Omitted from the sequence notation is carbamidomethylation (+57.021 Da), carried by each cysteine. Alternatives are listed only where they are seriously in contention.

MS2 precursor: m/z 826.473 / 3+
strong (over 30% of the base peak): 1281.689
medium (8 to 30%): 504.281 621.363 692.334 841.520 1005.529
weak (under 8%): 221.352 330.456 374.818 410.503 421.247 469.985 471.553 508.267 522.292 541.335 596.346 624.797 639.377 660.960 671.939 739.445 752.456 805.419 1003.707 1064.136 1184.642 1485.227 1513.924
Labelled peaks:
y8+ 841.520
y11+ 1184.642
y12+ 1281.689
b6-NH3+ 639.377
b7-NH3+ 752.456
Suggested sequence: QIITTVLLNVTPPDMPGINLISK [60%]

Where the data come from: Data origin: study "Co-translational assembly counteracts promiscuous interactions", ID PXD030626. Source species: Saccharomyces cerevisiae. Sample conditions: material: affinity pull-down eluate. The proteins had been digested by trypsin. Which instrument? Orbitrap Fusion Lumos. These are deconvoluted peaks, so an ion of higher charge, the precursor included, can appear at its 1+ m/z.